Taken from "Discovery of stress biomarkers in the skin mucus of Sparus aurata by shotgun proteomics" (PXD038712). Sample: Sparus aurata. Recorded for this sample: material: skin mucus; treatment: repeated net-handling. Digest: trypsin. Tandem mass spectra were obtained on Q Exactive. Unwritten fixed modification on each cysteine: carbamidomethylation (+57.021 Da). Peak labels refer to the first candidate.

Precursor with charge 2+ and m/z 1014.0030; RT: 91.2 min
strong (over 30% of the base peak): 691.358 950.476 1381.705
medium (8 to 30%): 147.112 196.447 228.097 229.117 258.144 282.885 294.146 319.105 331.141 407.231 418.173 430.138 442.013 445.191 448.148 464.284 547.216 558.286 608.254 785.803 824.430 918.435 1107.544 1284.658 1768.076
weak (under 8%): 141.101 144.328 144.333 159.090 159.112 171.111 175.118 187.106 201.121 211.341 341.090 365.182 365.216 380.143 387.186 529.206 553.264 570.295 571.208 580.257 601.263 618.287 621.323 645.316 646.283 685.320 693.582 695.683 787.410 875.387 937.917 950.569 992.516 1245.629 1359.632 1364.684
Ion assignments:
147.11 → y1
558.29 → y5
645.32 → y6
918.44 → y8
1284.66 → y12
1381.71 → y13
691.36 → y13++
229.12 → b2
547.22 → b5
646.28 → b6
258.14 → y2-NH3
529.21 → b5-H2O
201.12 → a2
618.29 → a6
319.11 → internal SCA
331.14 → internal CAV
365.22 → internal AVPP
418.17 → internal SCAV
448.15 → internal ESCA
464.28 → internal PPVAV
Assignment: VESCAVPPVAVCLSPADQK
Conf.: highly likely
Mods: only the fixed ones | Error: +2.5 ppm | Source protein: Calpastatin (cast, A0A671UB59) | Location: 516-534 | Organism: Sparus aurata | Observed mass: 2025.991 Da | Order not shown by the fragments: V1-E2, S3-A5, P8-V11, C12-L13, P15-Q18